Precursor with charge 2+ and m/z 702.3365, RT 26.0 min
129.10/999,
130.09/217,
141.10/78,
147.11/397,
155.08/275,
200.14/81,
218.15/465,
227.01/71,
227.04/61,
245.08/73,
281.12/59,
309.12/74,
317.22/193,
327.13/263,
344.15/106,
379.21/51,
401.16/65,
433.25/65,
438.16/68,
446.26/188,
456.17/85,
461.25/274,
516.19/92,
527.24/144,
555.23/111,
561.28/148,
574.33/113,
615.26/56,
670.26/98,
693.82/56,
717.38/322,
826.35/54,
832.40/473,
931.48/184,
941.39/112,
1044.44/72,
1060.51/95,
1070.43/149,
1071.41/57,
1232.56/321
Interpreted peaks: 147.11 [y1 +K]; 218.15 [y2 +A]; 317.22 [y3 +V]; 446.26 [y4 +E]; 561.28 [y5 +D]; 717.38 [y7 +GV]; 832.40 [y8 +D]; 931.48 [y9 +V]; 1060.51 [y10 +E]; 1232.56 [y12 +GD]; 344.15 [b6^2+]; 129.10 [y1-H2O]; 130.09 [y1-NH3]; 200.14 [y2-H2O]; 327.13 [b3-NH3]; 456.17 [b4-NH3]; 555.23 [b5-NH3]; 670.26 [b6-NH3]; 826.35 [b8-NH3]; 941.39 [b9-NH3]; 1070.43 [b10-NH3]; 693.82 [precursor-NH3^2+]; 245.08 [int DE]; 401.16 [int GDEV]
Top hit: (+43.01)-KGDEVDGVDEVAK
Probability correct: 90%
Next best: none found
Mass error: +0.6 ppm | Share of listed intensity explained: 77% | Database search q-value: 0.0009 | Protein: Poly [ADP-ribose] polymerase 1 (PARP1, P09874) | Location: 209-221

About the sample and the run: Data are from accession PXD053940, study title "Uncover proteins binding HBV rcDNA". Sample origin: Homo sapiens. Experimental condition: strain: HepG2-NTCP-K7; material: cell extract; time: 5 min; extract: streptavidin bead pull-down, urea elution. Proteolysis was carried out with trypsin. These are HCD spectra acquired on Orbitrap Exploris 480.